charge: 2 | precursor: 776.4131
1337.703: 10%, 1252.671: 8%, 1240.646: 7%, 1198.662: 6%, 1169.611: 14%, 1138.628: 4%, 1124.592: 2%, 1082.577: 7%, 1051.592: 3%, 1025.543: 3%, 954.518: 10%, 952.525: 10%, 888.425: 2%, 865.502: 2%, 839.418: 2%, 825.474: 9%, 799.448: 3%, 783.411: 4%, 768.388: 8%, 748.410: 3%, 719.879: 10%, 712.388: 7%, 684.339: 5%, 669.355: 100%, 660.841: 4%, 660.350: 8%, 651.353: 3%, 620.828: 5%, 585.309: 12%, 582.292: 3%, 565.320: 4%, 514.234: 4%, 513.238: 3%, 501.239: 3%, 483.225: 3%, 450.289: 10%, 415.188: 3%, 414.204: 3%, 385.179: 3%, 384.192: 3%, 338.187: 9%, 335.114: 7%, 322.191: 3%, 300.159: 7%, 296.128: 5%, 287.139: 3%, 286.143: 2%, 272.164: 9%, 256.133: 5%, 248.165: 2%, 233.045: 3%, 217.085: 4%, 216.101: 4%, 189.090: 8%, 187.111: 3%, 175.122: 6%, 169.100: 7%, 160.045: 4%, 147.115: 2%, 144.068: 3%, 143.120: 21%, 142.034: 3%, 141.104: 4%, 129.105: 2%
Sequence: (+57.02)-LENSVSTIVVDYR
Confidence in the match: 75%
Peak annotations: 175.12 y1; 338.19 y2; 651.35 y5; 952.53 y8; 1051.59 y9; 1138.63 y10; 1252.67 y11; 300.16 b2; 414.20 b3; 501.24 b4; 483.23 b4-H2O; 582.29 b5-H2O; 143.12 a1; 272.16 a2

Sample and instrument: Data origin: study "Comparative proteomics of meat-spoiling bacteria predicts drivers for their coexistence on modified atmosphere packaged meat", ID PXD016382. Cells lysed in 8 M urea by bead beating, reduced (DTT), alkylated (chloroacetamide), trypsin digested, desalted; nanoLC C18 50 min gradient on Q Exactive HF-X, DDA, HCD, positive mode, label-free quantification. Sample conditions: material: bacterial cells; medium: meat simulation medium; time: exponential growth phase. The enzyme used for digestion was trypsin. MS2 spectra: HCD, acquired on Q Exactive HF-X.